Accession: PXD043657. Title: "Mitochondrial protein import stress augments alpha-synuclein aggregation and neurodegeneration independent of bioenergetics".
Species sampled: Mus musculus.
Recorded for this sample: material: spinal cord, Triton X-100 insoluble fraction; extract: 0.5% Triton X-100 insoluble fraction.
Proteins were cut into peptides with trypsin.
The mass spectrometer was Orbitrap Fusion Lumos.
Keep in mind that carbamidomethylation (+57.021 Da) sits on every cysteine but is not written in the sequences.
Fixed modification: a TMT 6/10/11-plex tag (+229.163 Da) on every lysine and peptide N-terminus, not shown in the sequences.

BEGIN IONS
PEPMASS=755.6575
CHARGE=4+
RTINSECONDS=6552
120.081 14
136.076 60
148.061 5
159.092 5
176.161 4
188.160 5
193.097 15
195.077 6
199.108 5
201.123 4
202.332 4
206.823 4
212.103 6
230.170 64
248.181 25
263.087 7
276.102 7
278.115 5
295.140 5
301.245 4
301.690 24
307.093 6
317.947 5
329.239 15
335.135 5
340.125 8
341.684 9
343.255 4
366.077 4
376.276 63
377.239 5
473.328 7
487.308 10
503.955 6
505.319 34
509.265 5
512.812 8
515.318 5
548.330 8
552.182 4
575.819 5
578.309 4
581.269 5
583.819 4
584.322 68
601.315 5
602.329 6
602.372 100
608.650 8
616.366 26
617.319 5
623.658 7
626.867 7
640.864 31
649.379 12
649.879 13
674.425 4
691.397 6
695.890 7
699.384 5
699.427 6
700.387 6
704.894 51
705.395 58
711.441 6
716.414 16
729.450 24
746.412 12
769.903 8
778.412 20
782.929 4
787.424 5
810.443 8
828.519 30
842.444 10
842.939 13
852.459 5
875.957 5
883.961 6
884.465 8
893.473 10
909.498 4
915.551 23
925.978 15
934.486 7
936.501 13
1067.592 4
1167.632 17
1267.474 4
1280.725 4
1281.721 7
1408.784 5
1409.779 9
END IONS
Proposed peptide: VWTIVSHDLQM(ox)QTTVVGYNPEK (prob. 99%)
Modified residues: oxidation on M11
Share of listed intensity explained: 71%
Cleavages seen: 16 of 21
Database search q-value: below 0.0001
Residues whose order the peaks leave open: H7-D8, T13-V16, G17-Y18
Annotation: Imm-Y (136.076) | Imm-W (159.092) | internal TV (201.123) | internal NP (212.103) | intact tag (230.170) | internal QM(ox) (276.102) | internal YN (278.115) | a1 (301.245) | y3++ (301.690) | b1 (329.239) | internal GYN (335.135) | internal SHD (340.125) | y1 (376.276) | y2-H2O (487.308) | y2 (505.319) | b2 (515.318) | b8++ (584.322) | y3 (602.372) | b3 (616.366) | b9++ (640.864) | b10-H2O++ (695.890) | y4-NH3 (699.384) | b10++ (704.894) | b10++ isotope (705.395) | b4-H2O (711.441) | y4 (716.414) | b4 (729.450) | b11-NH3++ (769.903) | b11++ (778.412) | b5 (828.519) | b12++ (842.444) | b12++ isotope (842.939) | b13-H2O++ (883.961) | b13-H2O++ isotope (884.465) | b6 (915.551) | b14-H2O++ (934.486) | y6 (936.501) | b8 (1167.632) | b9 (1280.725) | b10 (1408.784) | b10 isotope (1409.779)